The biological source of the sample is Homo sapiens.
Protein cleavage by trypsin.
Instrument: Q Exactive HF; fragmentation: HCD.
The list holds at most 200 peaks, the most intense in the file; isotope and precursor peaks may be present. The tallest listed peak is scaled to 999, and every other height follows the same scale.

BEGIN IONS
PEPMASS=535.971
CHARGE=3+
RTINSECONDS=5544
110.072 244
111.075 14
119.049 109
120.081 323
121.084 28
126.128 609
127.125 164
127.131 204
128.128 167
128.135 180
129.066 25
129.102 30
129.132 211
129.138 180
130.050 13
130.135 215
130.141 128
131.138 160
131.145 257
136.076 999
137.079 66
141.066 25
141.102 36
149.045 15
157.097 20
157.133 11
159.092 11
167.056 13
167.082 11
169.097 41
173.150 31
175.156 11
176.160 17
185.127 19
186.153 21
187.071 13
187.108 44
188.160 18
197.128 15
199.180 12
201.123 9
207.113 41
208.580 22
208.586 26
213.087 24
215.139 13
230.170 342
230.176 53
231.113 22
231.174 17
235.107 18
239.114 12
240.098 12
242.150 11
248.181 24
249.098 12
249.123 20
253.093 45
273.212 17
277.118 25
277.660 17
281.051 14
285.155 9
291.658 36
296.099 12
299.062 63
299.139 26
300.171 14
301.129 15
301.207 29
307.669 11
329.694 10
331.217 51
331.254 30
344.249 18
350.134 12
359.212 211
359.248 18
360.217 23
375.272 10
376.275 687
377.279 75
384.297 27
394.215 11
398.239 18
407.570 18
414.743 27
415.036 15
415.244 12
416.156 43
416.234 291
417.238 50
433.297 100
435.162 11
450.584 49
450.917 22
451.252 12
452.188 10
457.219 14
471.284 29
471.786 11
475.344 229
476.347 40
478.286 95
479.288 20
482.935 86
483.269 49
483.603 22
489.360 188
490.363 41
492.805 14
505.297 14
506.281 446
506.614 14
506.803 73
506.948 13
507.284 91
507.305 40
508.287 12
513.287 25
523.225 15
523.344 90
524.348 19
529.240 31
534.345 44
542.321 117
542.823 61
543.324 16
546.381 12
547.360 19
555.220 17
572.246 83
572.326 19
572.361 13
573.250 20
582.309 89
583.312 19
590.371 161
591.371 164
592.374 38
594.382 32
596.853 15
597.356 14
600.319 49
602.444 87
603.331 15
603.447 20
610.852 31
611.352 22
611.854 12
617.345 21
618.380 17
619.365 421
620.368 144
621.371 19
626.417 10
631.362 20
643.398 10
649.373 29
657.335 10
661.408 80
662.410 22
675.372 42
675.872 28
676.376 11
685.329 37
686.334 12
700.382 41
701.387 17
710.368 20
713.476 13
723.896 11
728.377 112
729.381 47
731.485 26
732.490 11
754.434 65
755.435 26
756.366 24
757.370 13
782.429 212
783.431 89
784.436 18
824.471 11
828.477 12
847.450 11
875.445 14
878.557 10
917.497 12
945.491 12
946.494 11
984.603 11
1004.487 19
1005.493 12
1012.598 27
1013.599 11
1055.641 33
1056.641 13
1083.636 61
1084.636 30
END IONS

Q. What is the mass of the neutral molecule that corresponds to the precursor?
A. 1604.891 Da, which is the difference m/z − 1.00728 multiplied by 3.

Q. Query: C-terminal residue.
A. Lysine, i.e. K.

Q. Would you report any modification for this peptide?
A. Yep: a TMT 6/10/11-plex tag on the N-terminus and a TMT 6/10/11-plex tag on K9.

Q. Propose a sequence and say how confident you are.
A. (+229.16)-EFIYYADVK(+229.16)
Confidence: 99%

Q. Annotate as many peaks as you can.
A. 120.08 imm F | 121.08 imm F iso1 | 126.13 reporter ion | 127.13 reporter ion | 127.13 reporter ion | 128.13 reporter ion | 128.14 reporter ion | 129.13 reporter ion | 129.14 reporter ion | 130.14 reporter ion | 130.14 reporter ion | 131.14 reporter ion | 131.15 reporter ion | 136.08 imm Y | 137.08 imm Y iso1 | 187.07 internal-AD | 207.11 internal-YA-CO | 230.17 cleaved tag | 231.17 cleaved tag iso1 | 235.11 internal-YA | 331.22 a1 | 350.13 internal-YAD | 359.21 b1 | 359.25 y1-NH3 | 360.22 b1 iso1 | 376.28 y1 | 377.28 y1 iso1 | 475.34 y2 | 476.35 y2 iso1 | 478.29 a2 | 479.29 a2 iso1 | 506.28 b2 | 572.36 y3-H2O | 590.37 y3 | 591.37 a3 | 592.37 a3 iso1 | 619.37 b3 | 620.37 b3 iso1 | 621.37 b3 iso2 | 643.40 y4-H2O | 661.41 y4 | 662.41 y4 iso1 | 754.43 a4 | 755.44 a4 iso1 | 782.43 b4 | 783.43 b4 iso1 | 784.44 b4 iso2 | 824.47 y5 | 917.50 a5 | 945.49 b5 | 946.49 b5 iso1

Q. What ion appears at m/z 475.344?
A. The ion at m/z 475.344 is y2, corresponding to the last 2 residues (VK), charge 1+.

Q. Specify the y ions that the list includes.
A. y1, y2, y3, y4 and y5.